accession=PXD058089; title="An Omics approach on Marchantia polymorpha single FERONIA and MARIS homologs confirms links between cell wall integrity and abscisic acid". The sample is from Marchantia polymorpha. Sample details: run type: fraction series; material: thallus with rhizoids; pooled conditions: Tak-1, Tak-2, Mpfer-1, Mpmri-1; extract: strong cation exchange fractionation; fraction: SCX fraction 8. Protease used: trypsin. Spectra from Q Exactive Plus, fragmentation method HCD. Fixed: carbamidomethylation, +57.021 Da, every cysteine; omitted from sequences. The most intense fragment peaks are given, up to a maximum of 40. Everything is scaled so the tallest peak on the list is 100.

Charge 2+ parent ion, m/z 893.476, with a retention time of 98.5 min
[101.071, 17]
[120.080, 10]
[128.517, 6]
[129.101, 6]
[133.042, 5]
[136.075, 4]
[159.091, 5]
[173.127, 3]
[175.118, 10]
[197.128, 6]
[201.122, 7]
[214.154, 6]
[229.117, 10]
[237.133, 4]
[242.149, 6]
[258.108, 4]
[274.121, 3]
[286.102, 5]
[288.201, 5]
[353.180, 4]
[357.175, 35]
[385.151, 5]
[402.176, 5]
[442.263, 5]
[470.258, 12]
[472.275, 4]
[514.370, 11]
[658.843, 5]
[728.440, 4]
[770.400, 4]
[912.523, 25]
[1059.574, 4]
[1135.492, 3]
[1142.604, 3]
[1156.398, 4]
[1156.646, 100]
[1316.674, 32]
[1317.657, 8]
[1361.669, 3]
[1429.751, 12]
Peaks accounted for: y1 175.118; y2 288.201; y4 514.370; y7 912.523; y9 1156.646; y10 1316.674; y10 2+ 658.843; y11 1429.751; b2 229.117; b3 357.175; b4 470.258; y12-H2O 2+ 770.400; a2 201.122; a4 442.263; QL-CO internal 214.154; QL internal 242.149; EQ internal 258.108; LC internal 274.121; QLC internal 402.176; imm(Q) 101.071; imm(F) 120.080; imm(C(cam)) 133.042; imm(W) 159.091
Proposed peptides:
1. VEQLCPFPWDLILR [99%]
Mods: only the fixed ones | Formula: C84H128N20O21S | Theoretical neutral mass: 1784.9284 Da | Bond coverage: 8 of 13 | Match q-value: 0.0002 | Observed mass: 1784.937 Da | Residues the ladder does not order: V1-E2, P6-F7, P8-D10